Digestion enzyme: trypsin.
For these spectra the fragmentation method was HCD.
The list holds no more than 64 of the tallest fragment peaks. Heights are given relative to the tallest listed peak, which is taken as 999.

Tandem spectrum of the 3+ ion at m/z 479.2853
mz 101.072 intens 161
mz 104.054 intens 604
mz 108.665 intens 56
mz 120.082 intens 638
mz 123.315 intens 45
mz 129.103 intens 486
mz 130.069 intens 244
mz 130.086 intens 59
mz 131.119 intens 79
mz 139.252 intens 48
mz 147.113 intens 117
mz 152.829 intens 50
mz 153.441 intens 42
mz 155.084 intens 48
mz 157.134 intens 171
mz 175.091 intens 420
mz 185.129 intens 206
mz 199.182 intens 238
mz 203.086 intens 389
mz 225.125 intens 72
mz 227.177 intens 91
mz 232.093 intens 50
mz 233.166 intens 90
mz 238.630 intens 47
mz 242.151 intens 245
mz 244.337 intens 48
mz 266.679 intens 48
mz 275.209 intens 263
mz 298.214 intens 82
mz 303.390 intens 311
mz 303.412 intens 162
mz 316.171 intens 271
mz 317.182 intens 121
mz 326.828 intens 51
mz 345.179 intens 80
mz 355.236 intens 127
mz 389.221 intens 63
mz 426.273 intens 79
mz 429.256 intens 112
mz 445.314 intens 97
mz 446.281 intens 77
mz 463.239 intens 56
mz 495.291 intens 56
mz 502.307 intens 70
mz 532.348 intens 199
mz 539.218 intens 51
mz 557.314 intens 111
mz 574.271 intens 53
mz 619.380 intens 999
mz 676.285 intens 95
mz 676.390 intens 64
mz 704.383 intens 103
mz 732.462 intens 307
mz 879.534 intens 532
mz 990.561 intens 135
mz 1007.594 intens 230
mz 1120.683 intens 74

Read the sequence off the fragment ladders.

Precursor m/z 479.2853, charge 3+, neutral mass 1434.834 Da.

y ions, from the C-terminus, starting at water plus a proton (19.018):
y1 147.113: +128.095 = K
y2 275.209: +128.096 = K
y4 445.314: +170.105 = tentatively A + V, or G + L/I, order unknown
y5 532.348: +87.034 = S
y6 619.380: +87.032 = S
y7 732.462: +113.082 = L/I
y8 879.534: +147.072 = F
y9 1007.594: +128.060 = Q
y10 1120.683: +113.089 = L/I
How far from the last y ion to MH+? 315.16 = a gap, left open

b ladder from the N-terminus, baseline proton = 1.007:
b2 203.086: +202.079 = tentatively A + M, or D + S, or T + T, order unknown
b3 316.171: +113.085 = L/I
b4 429.256: +113.085 = L/I
b5 557.314: +128.058 = Q
b6 704.383: +147.069 = F

These steps get as far as <202.079>LLQFLSS<170.105>KK, leaving the gaps open. L is written for L/I.

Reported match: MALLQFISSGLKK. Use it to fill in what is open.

202.079 Da is MA, whose residues add up to 202.078.
170.105 Da is GL, whose residues add up to 170.106.
Calculated mass 1434.827 Da; observed 1434.834 Da.

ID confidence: secure, 99%
Interpreted peaks:
immonium Q 101.072
immonium M 104.054
immonium F 120.082
y1-H2O 129.103
y1-NH3 130.086
y1 147.113
int AL-CO 157.134
a2 175.091
int AL 185.129
int LL-CO 199.182
b2 203.086
int LL 227.177
int SSG 232.093
int LQ 242.151
y5++ 266.679
y2 275.209
int ALL 298.214
b3 316.171
int ISSG 345.179
int LLQ 355.236
int LQF 389.221
int ALLQ 426.273
b4 429.256
y4 445.314
y9-H2O++ 495.291
int LLQF 502.307
y5 532.348
b5 557.314
y6 619.380
a6 676.390
b6 704.383
y7 732.462
y8 879.534
y9-NH3 990.561
y9 1007.594
y10 1120.683